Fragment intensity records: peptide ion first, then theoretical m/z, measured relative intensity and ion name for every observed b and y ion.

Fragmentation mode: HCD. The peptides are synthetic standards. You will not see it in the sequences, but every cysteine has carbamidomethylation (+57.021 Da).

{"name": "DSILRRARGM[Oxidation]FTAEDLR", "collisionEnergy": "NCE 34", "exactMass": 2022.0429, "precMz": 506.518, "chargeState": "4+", "peak_list": [[175.119,16,"y1"],[203.066,2,"b2"],[288.203,100,"y2"],[352.682,1,"y6^2+"],[371.222,1,"b6^2+"],[391.549,1,"b10^3+"],[403.230,6,"y3"],[474.254,4,"b12^3+"],[497.933,1,"b13^3+"],[513.302,1,"b9^2+"],[532.273,11,"y4"],[532.279,11,"y13^3+"],[540.947,14,"b14^3+"],[579.290,61,"b15^3+"],[603.310,11,"y5"],[660.354,1,"b11^2+"],[704.357,2,"y6"]]}

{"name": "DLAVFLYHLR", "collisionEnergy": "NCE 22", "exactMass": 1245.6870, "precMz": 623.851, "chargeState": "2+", "peak_list": [[175.119,8,"y1"],[229.118,36,"b2"],[288.203,10,"y2"],[300.155,100,"b3"],[351.208,1,"y5^2+"],[399.224,44,"b4"],[424.742,14,"y6^2+"],[425.262,22,"y3"],[474.277,35,"y7^2+"],[509.795,59,"y8^2+"],[546.292,17,"b5"],[566.337,11,"y9^2+"],[588.325,43,"y4"],[659.376,13,"b6"],[701.409,35,"y5"],[822.440,4,"b7"],[848.478,94,"y6"],[947.546,24,"y7"],[959.499,4,"b8"],[1018.583,17,"y8"],[1072.583,4,"b9"]]}

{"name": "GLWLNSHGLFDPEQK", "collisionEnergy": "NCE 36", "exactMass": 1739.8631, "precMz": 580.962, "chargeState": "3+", "peak_list": [[147.113,14,"y1"],[171.113,17,"b2"],[275.171,23,"y2"],[357.192,5,"b3"],[404.214,4,"y3"],[470.276,1,"b4"],[501.267,100,"y4"],[535.767,10,"y9^2+"],[579.283,2,"y10^2+"],[616.294,5,"y5"],[636.304,7,"y11^2+"],[692.846,6,"y12^2+"],[763.362,9,"y6"],[785.886,2,"y13^2+"],[808.410,4,"b7"],[876.446,3,"y7"],[933.468,16,"y8"],[1070.526,17,"y9"],[1157.559,2,"y10"],[1271.601,3,"y11"]]}

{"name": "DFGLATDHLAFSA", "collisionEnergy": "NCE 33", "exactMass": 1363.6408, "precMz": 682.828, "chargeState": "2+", "peak_list": [[177.087,58,"y2"],[263.103,50,"b2"],[320.124,100,"b3"],[324.155,9,"y3"],[395.193,1,"y4"],[429.193,1,"b8^2+"],[433.208,10,"b4"],[485.735,1,"b9^2+"],[504.245,4,"b5"],[508.277,1,"y5"],[521.254,2,"b10^2+"],[605.293,1,"b6"],[638.304,1,"b12^2+"],[645.336,4,"y6"],[720.320,1,"b7"],[760.362,2,"y7"],[857.379,7,"b8"],[861.410,6,"y8"],[932.447,17,"y9"],[970.463,9,"b9"],[1041.500,21,"b10"],[1045.531,2,"y10"],[1102.553,10,"y11"],[1188.568,6,"b11"]]}

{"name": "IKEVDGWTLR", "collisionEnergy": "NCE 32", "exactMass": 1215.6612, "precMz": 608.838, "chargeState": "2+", "peak_list": [[175.119,5,"y1"],[242.186,16,"b2"],[288.203,1,"y2"],[371.229,13,"b3"],[389.251,3,"y3"],[470.297,2,"b4"],[552.296,48,"y9^2+"],[575.330,2,"y4"],[585.324,3,"b5"],[632.352,34,"y5"],[642.346,1,"b6"],[747.378,29,"y6"],[828.425,1,"b7"],[846.447,38,"y7"],[929.473,1,"b8"],[975.489,100,"y8"],[1042.557,1,"b9"],[1103.584,5,"y9"]]}

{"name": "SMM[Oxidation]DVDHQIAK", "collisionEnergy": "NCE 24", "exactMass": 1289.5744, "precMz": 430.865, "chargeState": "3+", "peak_list": [[147.113,19,"y1"],[218.150,12,"y2"],[219.080,11,"b2"],[298.679,11,"y5^2+"],[331.234,5,"y3"],[356.193,6,"y6^2+"],[366.115,4,"b3"],[405.727,19,"y7^2+"],[459.293,10,"y4"],[463.241,43,"y8^2+"],[480.681,5,"b8^2+"],[481.142,3,"b4"],[536.758,100,"y9^2+"],[596.352,11,"y5"],[602.278,35,"y10^2+"],[695.237,2,"b6"],[711.378,15,"y6"],[810.447,8,"y7"],[925.474,9,"y8"],[960.355,2,"b8"]]}